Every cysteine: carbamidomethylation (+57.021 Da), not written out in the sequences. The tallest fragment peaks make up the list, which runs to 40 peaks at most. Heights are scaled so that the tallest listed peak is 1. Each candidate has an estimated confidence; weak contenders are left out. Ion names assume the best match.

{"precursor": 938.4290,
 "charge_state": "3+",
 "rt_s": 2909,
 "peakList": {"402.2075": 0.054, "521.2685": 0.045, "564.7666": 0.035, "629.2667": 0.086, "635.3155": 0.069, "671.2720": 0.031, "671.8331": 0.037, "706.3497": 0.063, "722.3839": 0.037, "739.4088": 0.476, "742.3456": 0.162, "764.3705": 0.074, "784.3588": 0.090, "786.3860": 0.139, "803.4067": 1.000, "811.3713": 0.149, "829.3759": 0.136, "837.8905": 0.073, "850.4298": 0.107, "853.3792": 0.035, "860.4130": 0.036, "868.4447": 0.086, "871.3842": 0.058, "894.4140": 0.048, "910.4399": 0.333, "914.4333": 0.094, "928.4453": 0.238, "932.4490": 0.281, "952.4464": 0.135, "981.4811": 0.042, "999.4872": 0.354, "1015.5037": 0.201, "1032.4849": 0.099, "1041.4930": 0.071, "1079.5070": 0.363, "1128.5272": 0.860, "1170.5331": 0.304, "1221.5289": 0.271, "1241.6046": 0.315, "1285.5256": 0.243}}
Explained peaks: no assignments
Putative peptide: unassigned
Observed mass: 2812.265 Da

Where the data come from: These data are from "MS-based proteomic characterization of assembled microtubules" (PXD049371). The material is from Bos taurus. Experimental condition: material: assembled microtubules from brain tubulin; treatment: assembly with GDP-tubulin. enzyme=trypsin. MS used: Q Exactive HF.